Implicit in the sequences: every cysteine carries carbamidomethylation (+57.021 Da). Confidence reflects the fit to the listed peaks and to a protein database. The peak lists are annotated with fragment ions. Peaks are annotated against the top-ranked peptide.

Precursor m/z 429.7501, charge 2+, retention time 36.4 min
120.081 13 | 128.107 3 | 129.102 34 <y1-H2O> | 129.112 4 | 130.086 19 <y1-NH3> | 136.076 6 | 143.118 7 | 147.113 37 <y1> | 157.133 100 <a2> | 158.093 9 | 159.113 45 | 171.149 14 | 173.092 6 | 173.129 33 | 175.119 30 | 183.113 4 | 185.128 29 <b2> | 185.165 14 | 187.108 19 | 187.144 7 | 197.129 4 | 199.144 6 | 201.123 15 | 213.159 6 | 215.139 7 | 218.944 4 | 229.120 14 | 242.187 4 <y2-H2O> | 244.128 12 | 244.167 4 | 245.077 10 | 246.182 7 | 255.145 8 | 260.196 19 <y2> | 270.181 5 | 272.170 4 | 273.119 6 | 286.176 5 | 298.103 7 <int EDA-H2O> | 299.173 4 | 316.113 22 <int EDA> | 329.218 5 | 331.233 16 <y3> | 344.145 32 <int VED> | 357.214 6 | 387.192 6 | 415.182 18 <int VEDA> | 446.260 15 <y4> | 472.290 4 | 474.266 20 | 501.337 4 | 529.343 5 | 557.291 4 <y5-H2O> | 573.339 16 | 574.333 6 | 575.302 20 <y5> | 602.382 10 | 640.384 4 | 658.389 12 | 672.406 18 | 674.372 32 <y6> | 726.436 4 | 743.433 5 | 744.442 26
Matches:
  ALVEDALK - almost certain, 99%
Elemental formula: C38H67N9O13 | Matched intensity: 46% | Species: Proteus mirabilis | Observed mass: 857.486 Da

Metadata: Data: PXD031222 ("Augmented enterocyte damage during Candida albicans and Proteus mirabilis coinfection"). Organisms in this study: Candida albicans and Proteus mirabilis HI4320. Enzymatic digestion was performed using trypsin. Instrument of acquisition: Q Exactive HF.